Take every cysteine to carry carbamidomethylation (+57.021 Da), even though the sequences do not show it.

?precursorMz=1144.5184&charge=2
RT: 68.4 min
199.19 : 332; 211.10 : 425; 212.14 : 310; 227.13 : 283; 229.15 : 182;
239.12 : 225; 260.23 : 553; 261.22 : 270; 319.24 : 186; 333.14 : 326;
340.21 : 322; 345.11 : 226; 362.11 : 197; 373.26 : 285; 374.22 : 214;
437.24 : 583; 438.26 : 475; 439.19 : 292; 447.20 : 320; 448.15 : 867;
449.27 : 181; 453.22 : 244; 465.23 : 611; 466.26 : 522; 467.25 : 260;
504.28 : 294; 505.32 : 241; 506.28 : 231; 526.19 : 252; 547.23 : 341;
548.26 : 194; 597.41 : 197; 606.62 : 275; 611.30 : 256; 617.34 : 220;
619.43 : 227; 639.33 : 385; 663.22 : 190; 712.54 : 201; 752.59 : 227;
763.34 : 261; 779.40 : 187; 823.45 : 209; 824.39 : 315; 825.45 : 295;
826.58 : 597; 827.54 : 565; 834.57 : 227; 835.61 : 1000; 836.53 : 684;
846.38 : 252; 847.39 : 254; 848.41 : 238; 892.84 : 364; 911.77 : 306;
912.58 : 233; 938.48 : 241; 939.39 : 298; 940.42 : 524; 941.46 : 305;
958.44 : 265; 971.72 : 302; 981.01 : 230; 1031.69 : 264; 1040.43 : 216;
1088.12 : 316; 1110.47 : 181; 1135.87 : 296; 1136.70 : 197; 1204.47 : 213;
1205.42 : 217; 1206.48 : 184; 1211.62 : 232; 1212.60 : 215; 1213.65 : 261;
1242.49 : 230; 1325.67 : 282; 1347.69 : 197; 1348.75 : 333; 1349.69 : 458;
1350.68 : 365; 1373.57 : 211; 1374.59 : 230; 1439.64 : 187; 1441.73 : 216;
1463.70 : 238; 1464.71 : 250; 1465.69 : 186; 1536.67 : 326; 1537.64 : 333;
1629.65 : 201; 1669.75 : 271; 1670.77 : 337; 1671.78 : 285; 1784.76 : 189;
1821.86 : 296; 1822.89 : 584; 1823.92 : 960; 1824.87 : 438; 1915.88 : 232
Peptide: LPGGQWIYMSDNYTDVN(+0.98)GEK
Conf.: fairly confident
Elemental formula: C101H146N24O35S
Monoisotopic mass: 2287.0103 Da
Precursor error: +5.2 ppm
Intensity explained: 16%
Bonds covered: 12 of 19
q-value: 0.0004
Source protein: Dysferlin (DYSF, O75923)
Measured neutral mass: 2287.022 Da
Fragment assignments: 333.14 y3 | 448.15 y4 | 547.23 y5 | 763.34 y7 | 1040.43 y9 | 1242.49 y11 | 1373.57 y12 | 1536.67 y13 | 1088.12 y19^2+ | 211.10 b2 | 453.22 b5 | 639.33 b6 | 611.30 a6 | 449.27 y4 isotope | 1537.64 y13 isotope

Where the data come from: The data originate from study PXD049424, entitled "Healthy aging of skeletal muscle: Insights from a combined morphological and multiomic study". Sample from Homo sapiens. Cryosections lysed in SDS buffer with sonication, reduced (TCEP), alkylated (IAA), S-Trap trypsin digestion; nano-LC C18 120 min gradient, DIA acquisition on Orbitrap with iRT standards; MaxQuant library-based LFQ. Recorded for this sample: material: skeletal muscle biopsy; clinical group: healthy (no neuromuscular disorder); extract: whole tissue protein lysate, tryptic digest. Protease for the digest: trypsin. Setup: Orbitrap Fusion Lumos, HCD. The fragment scans are low resolution (about ±0.5 m/z).